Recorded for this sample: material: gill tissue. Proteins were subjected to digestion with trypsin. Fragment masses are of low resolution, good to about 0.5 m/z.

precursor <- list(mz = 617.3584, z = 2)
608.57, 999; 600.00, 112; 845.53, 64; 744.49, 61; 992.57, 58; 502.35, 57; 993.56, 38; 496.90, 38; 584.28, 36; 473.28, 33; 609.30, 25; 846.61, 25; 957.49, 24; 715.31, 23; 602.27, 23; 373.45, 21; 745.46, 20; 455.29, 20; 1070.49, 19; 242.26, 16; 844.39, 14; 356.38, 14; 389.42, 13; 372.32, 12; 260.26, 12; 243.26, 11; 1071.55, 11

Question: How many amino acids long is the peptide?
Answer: It has 10 residues.

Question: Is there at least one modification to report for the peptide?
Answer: No modifications to list.

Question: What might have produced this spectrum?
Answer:
  QLFTEIEIIK - secure, 99%

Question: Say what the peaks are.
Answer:
- y2, 260.26
- y3, 373.45
- y4, 502.35
- y6, 744.49
- y7, 845.53
- y8, 992.57
- y8²⁺, 496.90
- b3-NH3, 372.32
- b4-NH3, 473.28
- b5-NH3, 602.27
- b6-NH3, 715.31
- b8-NH3, 957.49
- p-H2O²⁺, 608.57
- y6 13C, 745.46
- y7 13C, 846.61
- y8 13C, 993.56

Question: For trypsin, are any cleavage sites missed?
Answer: No.

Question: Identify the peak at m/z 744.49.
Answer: m/z 744.49 is labelled y6, which refers to the last 6 residues (EIEIIK), charge 1+.

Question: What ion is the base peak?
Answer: At m/z 608.57 the ion is p-H2O²⁺, which denotes the whole peptide after loss of water.